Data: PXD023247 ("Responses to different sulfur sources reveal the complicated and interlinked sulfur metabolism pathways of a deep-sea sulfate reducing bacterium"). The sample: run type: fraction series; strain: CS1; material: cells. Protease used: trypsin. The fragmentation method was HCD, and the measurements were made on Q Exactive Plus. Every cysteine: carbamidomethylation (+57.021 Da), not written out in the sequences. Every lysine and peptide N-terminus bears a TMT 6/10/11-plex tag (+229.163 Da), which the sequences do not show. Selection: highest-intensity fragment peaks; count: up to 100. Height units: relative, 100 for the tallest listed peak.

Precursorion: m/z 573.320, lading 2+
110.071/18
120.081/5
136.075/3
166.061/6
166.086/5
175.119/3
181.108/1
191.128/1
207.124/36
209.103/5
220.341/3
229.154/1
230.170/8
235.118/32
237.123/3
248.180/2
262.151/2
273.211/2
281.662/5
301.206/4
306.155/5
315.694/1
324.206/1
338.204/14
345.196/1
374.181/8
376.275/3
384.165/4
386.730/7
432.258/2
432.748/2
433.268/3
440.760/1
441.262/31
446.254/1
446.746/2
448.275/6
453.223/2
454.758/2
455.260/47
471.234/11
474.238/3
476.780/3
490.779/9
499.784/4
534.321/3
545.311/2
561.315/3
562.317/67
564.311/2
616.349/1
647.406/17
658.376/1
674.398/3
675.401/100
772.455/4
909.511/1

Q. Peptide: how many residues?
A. Length: 8 residues.

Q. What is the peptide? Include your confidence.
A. AFNLPHAF (99%)

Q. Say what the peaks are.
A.
- imm H, 110.071
- imm F, 120.081
- y1, 166.086
- internal HA-CO, 181.108
- internal PH-CO, 207.124
- internal HA, 209.103
- whole tag, 230.170
- internal PH, 235.118
- y2, 237.123
- a1, 273.211
- b1, 301.206
- internal PHA, 306.155
- y3, 374.181
- b6-H2O(2+), 446.254
- b6-NH3(2+), 446.746
- b2, 448.275
- y4-H2O, 453.223
- b6(2+), 455.260
- y4, 471.234
- b7(2+), 490.779
- a3, 534.321
- b3, 562.317
- precursor-H2O(2+), 564.311
- a4, 647.406
- b4-NH3, 658.376
- b4, 675.401
- b5, 772.455
- b6, 909.511

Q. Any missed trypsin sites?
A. Zero missed sites.

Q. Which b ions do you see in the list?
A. b1, b2, b3, b4, b5, b6 and b7.

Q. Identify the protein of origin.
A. Gfo/Idh/MocA family oxidoreductase (E8L03_03140, A0ABX6NBL5), residues 54 to 61; number of other genes with the same peptide: 1.